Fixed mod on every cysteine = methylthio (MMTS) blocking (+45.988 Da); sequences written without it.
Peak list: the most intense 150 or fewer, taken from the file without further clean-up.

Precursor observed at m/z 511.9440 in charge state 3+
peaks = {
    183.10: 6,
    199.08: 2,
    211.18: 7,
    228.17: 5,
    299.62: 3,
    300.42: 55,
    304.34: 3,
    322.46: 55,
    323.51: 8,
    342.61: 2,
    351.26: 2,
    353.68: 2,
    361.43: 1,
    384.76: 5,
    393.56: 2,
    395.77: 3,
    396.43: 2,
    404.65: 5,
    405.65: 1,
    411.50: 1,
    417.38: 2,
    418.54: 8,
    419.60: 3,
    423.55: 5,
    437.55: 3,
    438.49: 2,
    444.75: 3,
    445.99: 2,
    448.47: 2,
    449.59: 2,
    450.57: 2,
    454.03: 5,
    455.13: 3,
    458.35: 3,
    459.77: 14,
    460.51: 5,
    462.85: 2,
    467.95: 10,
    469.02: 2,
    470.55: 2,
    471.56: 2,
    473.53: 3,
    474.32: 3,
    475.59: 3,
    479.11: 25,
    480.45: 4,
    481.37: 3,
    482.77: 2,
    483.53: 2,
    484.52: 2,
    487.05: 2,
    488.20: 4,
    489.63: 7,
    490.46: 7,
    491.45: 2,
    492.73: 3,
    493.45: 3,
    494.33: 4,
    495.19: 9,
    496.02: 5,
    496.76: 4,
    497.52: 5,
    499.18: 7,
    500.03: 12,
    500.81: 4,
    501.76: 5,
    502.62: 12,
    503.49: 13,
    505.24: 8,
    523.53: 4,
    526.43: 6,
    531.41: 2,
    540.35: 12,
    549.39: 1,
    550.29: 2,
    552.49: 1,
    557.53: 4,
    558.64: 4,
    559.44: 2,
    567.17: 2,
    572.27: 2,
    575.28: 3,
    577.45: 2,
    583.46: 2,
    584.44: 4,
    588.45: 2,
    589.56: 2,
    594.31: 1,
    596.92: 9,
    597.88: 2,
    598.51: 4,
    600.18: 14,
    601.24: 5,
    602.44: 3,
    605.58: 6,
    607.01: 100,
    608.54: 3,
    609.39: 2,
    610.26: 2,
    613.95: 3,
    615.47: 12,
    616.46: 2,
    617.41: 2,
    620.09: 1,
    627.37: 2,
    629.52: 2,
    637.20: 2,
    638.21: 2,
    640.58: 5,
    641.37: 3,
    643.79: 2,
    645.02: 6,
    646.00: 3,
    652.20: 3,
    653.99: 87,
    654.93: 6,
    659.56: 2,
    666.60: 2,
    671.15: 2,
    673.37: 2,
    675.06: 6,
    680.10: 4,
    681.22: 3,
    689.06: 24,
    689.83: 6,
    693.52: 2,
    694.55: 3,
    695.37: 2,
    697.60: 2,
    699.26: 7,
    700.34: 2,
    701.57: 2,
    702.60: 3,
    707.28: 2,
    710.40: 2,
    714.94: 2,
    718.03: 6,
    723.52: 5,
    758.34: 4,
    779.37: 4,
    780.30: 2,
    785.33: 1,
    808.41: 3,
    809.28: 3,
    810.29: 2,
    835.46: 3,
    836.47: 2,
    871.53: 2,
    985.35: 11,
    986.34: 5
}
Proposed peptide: VKNLSVGHVYDFR
Estimated confidence: confident, 99%
Also possible: none in contention
Modified residues: none
Elemental formula: C70H108N20O19
From protein: non-specific serine/threonine protein kinase (BEMITA_LOCUS13833, A0A9P0AP93)
Location: 6418-6430
Protein's organism: Bemisia tabaci
Neutral mass: 1532.810 Da
Order not fixed by the main ion series: L4-H8, Y10-D11, F12-R13
Matched peaks: 300.42 is y4(2+), 322.46 is y2, 467.95 is b9(2+), 479.11 is y12(3+), 540.35 is y9(2+) or b10-18(2+), 596.92 is y10(2+), 600.18 is y4, 601.24 is y4 M+1, 607.01 is b11(2+), 653.99 is y11(2+), 699.26 is y5, 700.34 is y5 M+1, 835.46 is b8

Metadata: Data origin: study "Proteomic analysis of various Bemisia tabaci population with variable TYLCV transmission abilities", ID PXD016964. Derived from Bemisia tabaci. Sample conditions: material: whole adult insects; medium: cotton seedlings. Cleaved with trypsin. The experiment used LTQ Orbitrap Velos as its mass spectrometer. Fragment masses are of low resolution, good to about 0.5 m/z.